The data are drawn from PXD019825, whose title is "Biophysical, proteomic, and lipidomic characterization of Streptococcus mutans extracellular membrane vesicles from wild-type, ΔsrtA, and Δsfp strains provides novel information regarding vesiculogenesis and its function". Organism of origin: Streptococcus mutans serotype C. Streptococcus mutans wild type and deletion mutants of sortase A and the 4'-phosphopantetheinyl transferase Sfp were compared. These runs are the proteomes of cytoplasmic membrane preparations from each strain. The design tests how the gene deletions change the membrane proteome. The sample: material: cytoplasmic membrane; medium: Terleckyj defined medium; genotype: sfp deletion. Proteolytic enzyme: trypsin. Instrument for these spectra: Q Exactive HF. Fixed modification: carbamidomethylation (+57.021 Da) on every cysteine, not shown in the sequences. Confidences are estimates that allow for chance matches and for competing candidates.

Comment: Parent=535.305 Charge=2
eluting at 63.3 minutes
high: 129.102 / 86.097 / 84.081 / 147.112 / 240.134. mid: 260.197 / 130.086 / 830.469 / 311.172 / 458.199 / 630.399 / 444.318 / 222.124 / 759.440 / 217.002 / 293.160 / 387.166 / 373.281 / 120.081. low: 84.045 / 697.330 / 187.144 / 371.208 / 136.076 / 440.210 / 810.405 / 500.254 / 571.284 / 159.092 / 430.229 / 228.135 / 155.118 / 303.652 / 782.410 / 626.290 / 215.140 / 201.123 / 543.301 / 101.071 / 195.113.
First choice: (pyro)-QKAEWALLK
Est. probability: 99%
Close rivals: nothing close
Formula: C51H80N12O13; Monoisotopic mass: 1068.5968 Da; Bond coverage: 7 of 8; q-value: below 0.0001; Protein: Phosphoenolpyruvate-protein phosphotransferase (ptsI, P45595); Species: Streptococcus mutans; Measured neutral mass: 1068.595 Da; Order taken from the database: Q1-K2
Peak labels: 129.102 [y1-H2O], 86.097 [Imm-L/I], 84.081 [Imm-K-NH3], 147.112 [y1], 240.134 [b2], 260.197 [y2], 130.086 [y1-NH3], 830.469 [y7], 311.172 [b3], 630.399 [y5], 444.318 [y4], 222.124 [b2-H2O], 759.440 [y6], 293.160 [b3-H2O], 387.166 [AEW internal], 373.281 [y3], 84.045 [a1], 697.330 [b6], 371.208 [WAL internal], 440.210 [b4], 810.405 [b7], 159.092 [Imm-W], 626.290 [b5], 101.071 [Imm-Q]